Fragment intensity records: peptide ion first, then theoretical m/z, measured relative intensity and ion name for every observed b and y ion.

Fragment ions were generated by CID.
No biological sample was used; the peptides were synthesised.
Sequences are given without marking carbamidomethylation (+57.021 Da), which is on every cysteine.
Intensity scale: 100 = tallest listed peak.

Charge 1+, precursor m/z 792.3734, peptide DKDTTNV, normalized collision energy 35
232.129 5 y2
244.129 12 b2
333.177 7 y3
359.156 43 b3
434.225 15 y4
460.204 59 b4
549.251 21 y5
561.251 93 b5
675.294 100 b6
677.346 66 y6

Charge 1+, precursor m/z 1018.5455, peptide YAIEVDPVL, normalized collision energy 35
328.223 13 y3
348.192 2 b3
443.250 23 y4
477.234 13 b4
542.318 8 y5
576.303 19 b5
671.361 13 y6
691.330 100 b6
784.445 15 y7
788.383 8 b7
887.451 63 b8

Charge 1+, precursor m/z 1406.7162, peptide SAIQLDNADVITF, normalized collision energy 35
513.303 3 b5
628.330 5 b6
742.373 1 b7
779.393 3 y7
813.410 11 b8
894.420 4 y8
928.437 15 b9
1007.504 3 y9
1027.505 70 b10
1135.563 5 y10
1140.589 100 b11
1241.637 40 b12
1248.647 3 y11
1319.684 1 y12

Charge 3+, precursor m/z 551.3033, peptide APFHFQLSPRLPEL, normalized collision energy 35
358.197 2 y3
362.721 4 y6^2
364.679 2 b6^2
406.237 4 y7^2
421.221 7 b7^2
453.224 1 b4
462.779 2 y8^2
464.737 22 b8^2
471.281 1 y4
513.264 2 b9^2
526.809 2 y9^2
591.314 3 b10^2
600.293 2 b5
627.382 1 y5
647.856 6 b11^2
668.872 1 y11^2
696.383 5 b12^2
724.435 28 y6
728.352 3 b6
742.406 6 y12^2
760.904 100 b13^2
790.933 2 y13^2
811.467 6 y7
841.436 3 b7
924.551 2 y8
928.468 2 b8